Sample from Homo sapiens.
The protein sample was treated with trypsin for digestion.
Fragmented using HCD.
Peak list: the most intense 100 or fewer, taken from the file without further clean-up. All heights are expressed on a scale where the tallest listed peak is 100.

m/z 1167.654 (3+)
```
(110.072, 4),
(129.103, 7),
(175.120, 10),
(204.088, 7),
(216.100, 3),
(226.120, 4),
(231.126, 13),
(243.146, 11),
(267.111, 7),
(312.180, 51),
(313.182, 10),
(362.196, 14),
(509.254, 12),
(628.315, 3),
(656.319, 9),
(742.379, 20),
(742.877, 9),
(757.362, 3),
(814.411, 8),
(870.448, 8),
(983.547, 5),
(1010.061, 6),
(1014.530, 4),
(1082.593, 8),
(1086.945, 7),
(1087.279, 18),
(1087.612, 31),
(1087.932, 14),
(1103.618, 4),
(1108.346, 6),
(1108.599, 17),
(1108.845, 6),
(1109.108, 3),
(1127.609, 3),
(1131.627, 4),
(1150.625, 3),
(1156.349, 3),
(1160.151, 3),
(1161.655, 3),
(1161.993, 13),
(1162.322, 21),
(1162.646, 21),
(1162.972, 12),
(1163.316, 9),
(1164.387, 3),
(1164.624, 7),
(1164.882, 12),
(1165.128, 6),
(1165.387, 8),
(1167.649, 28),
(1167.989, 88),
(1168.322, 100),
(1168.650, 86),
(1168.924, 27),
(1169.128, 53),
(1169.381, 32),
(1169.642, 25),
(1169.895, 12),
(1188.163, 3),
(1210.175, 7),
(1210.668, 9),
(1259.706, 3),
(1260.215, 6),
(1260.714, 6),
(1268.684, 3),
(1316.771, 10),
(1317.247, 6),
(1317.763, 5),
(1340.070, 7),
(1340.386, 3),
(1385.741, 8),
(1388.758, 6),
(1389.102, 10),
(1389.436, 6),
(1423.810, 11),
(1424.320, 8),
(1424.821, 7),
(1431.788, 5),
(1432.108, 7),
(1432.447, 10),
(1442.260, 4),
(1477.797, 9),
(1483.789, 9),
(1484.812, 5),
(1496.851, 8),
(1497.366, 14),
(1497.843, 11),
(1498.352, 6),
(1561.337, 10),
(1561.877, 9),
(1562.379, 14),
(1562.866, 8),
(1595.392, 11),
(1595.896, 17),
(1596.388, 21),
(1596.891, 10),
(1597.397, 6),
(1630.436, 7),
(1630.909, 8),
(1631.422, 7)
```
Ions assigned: 175.12 -> y1+ +R; 312.18 -> y2+ +H; 814.41 -> y6+; 1014.53 -> y8+ +SI; 1127.61 -> y9+ +L; 1210.18 -> y21++; 1259.71 -> y22++ +V; 1496.85 -> y26++; 1086.95 -> y28+++ +HE; 243.15 -> b2+ +NK; 509.25 -> b4+ +HE; 656.32 -> b5+ +F; 757.36 -> b6+ +T; 870.45 -> b7+ +I; 983.55 -> b8+ +L; 1082.59 -> b9+ +V; 1595.39 -> b28++; 1150.63 -> y20-H2O++; 226.12 -> b2-NH3+; 362.20 -> b3-H2O+; 1161.66 -> precursor-H2O+++; 1161.99 -> precursor-NH3+++; 1167.65 -> precursor+++; 110.07 -> Imm-H; 313.18 -> y2+ 13C; 1087.28 -> y28+++ 13C; 1087.61 -> y28+++ 13C2; 1162.32 -> precursor-NH3+++ 13C; 1162.65 -> precursor-NH3+++ 13C2; 1162.97 -> precursor-NH3+++ 13C3; 1167.99 -> precursor+++ 13C; 1168.32 -> precursor+++ 13C2; 1168.65 -> precursor+++ 13C3; 1210.67 -> y21++ 13C; 1260.22 -> y22++ 13C; 1260.71 -> y22++ 13C2; 1497.37 -> y26++ 13C; 1595.90 -> b28++ 13C; 1596.39 -> b28++ 13C2; 1596.89 -> b28++ 13C3
Candidate peptides:
1. NKHEFTILVTLKQTHLNSGVILSIHHLDHR (confident, 99%)
Modified residues: none; Elemental formula: C157H254N48O43; Calculated mass: 3499.9164 Da; Bonds covered: 12 of 29; Protein's organism: Homo sapiens; Neutral mass: 3499.940 Da; Stretches of unproven order: N1-K2, H3-E4, T10-I21, S23-I24, H25-D28